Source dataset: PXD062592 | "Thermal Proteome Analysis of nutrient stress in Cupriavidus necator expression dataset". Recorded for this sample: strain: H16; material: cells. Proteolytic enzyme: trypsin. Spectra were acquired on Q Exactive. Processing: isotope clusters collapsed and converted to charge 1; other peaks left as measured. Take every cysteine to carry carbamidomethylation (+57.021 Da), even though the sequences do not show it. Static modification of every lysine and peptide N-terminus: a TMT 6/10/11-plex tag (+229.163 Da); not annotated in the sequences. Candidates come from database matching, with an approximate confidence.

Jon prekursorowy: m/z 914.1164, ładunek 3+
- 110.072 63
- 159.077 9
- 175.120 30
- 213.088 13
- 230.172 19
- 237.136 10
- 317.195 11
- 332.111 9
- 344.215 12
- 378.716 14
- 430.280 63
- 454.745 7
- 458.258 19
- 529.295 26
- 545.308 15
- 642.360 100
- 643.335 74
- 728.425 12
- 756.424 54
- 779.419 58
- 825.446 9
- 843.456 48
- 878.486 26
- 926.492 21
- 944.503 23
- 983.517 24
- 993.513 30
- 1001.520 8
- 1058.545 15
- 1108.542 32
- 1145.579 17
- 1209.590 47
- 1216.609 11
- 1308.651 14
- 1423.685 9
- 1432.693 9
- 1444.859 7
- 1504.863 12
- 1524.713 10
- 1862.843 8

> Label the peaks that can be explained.
* 175.120 = y1 +R
* 317.195 = y3 +AA
* 430.280 = y4 +I
* 545.308 = y5 +D
* 642.360 = y6 +P
* 779.419 = y7 +H
* 878.486 = y8 +V
* 993.513 = y9 +D
* 1108.542 = y10 +D
* 1209.590 = y11 +T
* 1308.651 = y12 +V
* 1423.685 = y13 +D
* 344.215 = b1 +N
* 458.258 = b2 +N
* 529.295 = b3 +A
* 643.335 = b4 +N
* 756.424 = b5 +L
* 843.456 = b6 +S
* 944.503 = b7 +T
* 1001.520 = b8 +G
* 1058.545 = b9 +G
* 1145.579 = b10 +S
* 1216.609 = b11 +A
* 1432.693 = b13 +TD
* 825.446 = b6-H2O
* 926.492 = b7-H2O
* 983.517 = b8-H2O
* 728.425 = a5
* 159.077 = int TG
* 213.088 = int PD
* 237.136 = int VH
* 332.111 = int TDD
* 110.072 = immonium H
* 230.172 = whole tag

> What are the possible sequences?
NNANLSTGGSATDVTDDVHPDIAAR, 99%

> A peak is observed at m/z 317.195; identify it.
At m/z 317.195: y3, corresponding to the last 3 residues (AAR), charge 1+.

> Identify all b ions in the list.
b1, b2, b3, b4, b5, b6, b7, b8, b9, b10, b11 and b13.

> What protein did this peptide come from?
Cyanophycin synthetase (cphA, Q0KDK0), residues 373 to 397.